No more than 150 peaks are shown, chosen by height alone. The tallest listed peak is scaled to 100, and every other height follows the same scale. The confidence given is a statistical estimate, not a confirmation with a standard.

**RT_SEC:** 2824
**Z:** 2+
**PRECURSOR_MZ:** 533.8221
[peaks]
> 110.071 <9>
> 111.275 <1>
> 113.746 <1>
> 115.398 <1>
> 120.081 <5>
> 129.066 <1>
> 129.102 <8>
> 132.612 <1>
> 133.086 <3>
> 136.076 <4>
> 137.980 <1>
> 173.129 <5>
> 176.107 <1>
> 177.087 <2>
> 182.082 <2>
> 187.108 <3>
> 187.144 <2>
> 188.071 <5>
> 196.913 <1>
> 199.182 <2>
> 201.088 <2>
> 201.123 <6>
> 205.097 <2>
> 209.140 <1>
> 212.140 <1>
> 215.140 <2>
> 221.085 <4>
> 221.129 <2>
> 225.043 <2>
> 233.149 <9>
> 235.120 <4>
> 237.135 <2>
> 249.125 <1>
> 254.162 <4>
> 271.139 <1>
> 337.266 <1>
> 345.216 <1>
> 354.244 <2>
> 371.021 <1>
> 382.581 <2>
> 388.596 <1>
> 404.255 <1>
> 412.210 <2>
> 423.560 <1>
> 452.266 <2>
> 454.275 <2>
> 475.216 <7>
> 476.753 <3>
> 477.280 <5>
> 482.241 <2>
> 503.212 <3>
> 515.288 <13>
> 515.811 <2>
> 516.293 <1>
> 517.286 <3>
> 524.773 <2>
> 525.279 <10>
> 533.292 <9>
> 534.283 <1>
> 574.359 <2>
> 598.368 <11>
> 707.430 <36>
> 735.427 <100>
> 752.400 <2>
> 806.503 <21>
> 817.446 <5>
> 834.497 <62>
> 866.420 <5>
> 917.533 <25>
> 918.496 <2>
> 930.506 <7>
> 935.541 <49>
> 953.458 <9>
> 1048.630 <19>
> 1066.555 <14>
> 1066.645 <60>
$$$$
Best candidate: VTRLQHVTI
How sure: 95%
Chemical formula: C47H83N15O13
Precursor error: +0.2 ppm
Matched intensity: 55%
Observed mass: 1065.630 Da
Annotation: {"233.15": "y2", "201.12": "b2", "598.37": "b5", "735.43": "b6", "834.50": "b7", "935.54": "b8", "215.14": "y2-18", "917.53": "b8-18", "173.13": "a2", "707.43": "a6", "806.50": "a7", "209.14": "internal-HV-28", "237.14": "internal-HV", "110.07": "immonium H"}

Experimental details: The analysed material came from Homo sapiens. Which protease was used? None; the peptides were measured undigested. For these measurements the instrument was Orbitrap Ascend.